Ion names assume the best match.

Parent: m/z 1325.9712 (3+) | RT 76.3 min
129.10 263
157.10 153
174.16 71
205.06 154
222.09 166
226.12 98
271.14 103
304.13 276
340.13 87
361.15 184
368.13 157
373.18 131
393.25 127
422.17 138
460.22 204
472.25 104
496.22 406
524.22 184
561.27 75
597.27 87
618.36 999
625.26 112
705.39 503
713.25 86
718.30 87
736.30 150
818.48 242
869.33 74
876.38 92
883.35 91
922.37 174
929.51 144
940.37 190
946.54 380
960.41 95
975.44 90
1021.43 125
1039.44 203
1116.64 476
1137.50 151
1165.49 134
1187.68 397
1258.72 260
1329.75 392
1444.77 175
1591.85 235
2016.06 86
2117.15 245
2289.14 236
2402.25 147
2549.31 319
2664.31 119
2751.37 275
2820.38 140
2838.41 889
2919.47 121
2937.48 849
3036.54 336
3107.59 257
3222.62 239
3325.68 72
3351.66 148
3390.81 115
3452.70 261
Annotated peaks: 129.10: a2 | 157.10: b2 | 205.06: internal M(+15.99)G | 226.12: internal PQ | 304.13: b3 | 361.15: b4 | 368.13: internal M(+15.99)GY | 373.18: internal PQF | 393.25: y3 | 460.22: b5-CH4SO | 472.25: internal PQFV | 496.22: a5 | 524.22: b5 | 561.27: b6-CH4SO | 597.27: a6 | 618.36: y5 | 625.26: b6 | 705.39: y6 | 736.30: b7-H2O | 818.48: y7 | 869.33: b8 | 876.38: b9-CH4SO | 922.37: b9-H2O | 929.51: y8-NH3 | 940.37: b9 | 946.54: y8 | 975.44: b10-CH4SO | 1021.43: b10-H2O | 1039.44: b10 | 1116.64: y10 | 1187.68: y11 | 1258.72: y12 | 1329.75: y13 | 1444.77: y14 | 1591.85: y15 | 2016.06: y19 | 2289.14: y22 | 2402.25: y23 | 2549.31: y24 | 2664.31: y25 | 2751.37: y26 | 2820.38: y27-H2O | 2838.41: y27 | 2919.47: y28-H2O | 2937.48: y28 | 3036.54: y29 | 3107.59: y30 | 3222.62: y31 | 3351.66: y32 | 3452.70: y33
Potential peptides:
1. GVM(+15.99)GYTEDAVVSSDFLGDTHSSIFDAAAGIQLSPQFVK (very strong)
Molecular formula: C176H267N43O60S
Mass error: +0.8 ppm
Share of listed intensity explained: 88%
Bond coverage: 27 of 37
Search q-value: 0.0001

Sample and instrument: Digested with trypsin.